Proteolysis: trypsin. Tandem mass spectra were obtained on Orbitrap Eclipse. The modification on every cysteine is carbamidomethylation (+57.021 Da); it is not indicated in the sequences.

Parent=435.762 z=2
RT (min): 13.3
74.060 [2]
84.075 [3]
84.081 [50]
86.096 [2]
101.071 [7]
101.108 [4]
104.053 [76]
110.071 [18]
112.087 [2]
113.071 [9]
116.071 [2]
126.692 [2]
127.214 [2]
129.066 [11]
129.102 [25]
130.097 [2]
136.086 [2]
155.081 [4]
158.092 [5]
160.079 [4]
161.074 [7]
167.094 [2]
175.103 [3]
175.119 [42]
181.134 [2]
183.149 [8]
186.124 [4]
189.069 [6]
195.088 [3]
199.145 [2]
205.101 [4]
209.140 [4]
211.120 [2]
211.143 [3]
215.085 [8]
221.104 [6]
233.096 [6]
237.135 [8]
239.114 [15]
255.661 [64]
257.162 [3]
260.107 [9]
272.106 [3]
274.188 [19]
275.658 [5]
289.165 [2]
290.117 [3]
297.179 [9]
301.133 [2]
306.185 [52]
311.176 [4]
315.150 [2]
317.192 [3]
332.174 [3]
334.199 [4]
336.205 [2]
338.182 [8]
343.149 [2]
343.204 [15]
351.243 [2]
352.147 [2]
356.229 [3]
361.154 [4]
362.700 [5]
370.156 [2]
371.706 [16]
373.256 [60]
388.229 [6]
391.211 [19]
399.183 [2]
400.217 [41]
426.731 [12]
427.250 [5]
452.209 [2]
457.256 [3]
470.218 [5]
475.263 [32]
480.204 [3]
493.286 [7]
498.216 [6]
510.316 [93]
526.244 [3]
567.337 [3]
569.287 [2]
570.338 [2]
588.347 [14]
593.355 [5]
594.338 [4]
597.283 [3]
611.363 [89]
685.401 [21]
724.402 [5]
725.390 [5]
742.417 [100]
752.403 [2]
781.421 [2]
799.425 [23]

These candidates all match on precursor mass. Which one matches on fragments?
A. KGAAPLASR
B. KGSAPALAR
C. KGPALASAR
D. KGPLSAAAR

The answer is D. A count of matched b and y ions gives 6 for A, 5 for B, 6 for C and 9 for D.

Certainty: 0.99
Ions assigned: 742.417 = y8, 84.081 = imm. K-NH3, 175.119 = y1, 475.263 = y5, 685.401 = y7, 343.204 = y7++, 588.347 = y6, 388.229 = y4, 725.390 = y8-NH3, 158.092 = y1-NH3, 427.250 = prec-NH3++, 186.124 = b2, 101.108 = a1, 334.199 = y7-H2O++, 457.256 = y5-H2O, 317.192 = y3, 112.087 = imm. R-NH3, 86.096 = imm. L/I, 570.338 = y6-H2O
Likely co-fragmented peptide: AGMTHVVR/2 at m/z 435.73, with 129.066 = b2, 260.107 = b3, 274.188 = y2, 361.154 = b4, 373.256 = y3, 498.216 = b5, 510.316 = y4, 597.283 = b6, 611.363 = y5, 799.425 = y7